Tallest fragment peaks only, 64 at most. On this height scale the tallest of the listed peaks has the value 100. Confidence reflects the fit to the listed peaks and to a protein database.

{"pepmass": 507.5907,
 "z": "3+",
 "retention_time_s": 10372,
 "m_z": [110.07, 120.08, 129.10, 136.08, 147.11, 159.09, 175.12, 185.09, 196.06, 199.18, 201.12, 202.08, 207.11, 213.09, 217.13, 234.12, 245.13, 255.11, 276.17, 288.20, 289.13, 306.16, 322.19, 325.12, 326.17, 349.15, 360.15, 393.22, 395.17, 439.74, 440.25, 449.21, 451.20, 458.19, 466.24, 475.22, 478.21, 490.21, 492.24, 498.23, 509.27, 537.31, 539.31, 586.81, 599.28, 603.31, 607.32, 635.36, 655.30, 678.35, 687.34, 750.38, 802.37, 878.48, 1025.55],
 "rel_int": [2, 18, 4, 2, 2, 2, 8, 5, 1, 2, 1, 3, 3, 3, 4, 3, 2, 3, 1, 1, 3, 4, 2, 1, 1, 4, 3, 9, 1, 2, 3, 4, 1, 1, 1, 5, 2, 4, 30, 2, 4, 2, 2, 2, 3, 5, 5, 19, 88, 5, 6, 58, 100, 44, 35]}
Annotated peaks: 120.08 (Imm-F); 175.12 (y1); 207.11 (a2); 322.19 (y2); 349.15 (b3); 393.22 (y3); 439.74 (y7 2+); 478.21 (b4-H2O); 586.81 (y9 2+); 635.36 (y5); 687.34 (y11 2+); 750.38 (y6); 878.48 (y7); 1025.55 (y8)
Proposed sequence: FSNFFKDEIAFR 99%
Molecular formula: C73H101N17O19
Mass error: +2.8 ppm
Explained intensity: 40%
Bonds covered: 9 of 11
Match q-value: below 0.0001
Taxon: Toxoplasma gondii
Observed mass: 1519.750 Da
Residues the ladder does not order: S2-N3, E8-I9

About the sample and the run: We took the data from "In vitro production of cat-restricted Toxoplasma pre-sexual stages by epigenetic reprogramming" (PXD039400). The study covers Homo sapiens and Toxoplasma gondii RH. The sample: strain: RH AP2XII-1 mAID / AP2XI-2 mAID; material: infected human foreskin fibroblast cells; genotype: AP2XII-1 and AP2XI-2 conditional double knockdown (auxin-inducible degron); treatment: indole-3-acetic acid (AP2 depletion); time: 48 h; medium: DMEM with 10% fetal bovine serum. Proteolytic enzyme: trypsin. Note that the instrument was Q Exactive HF.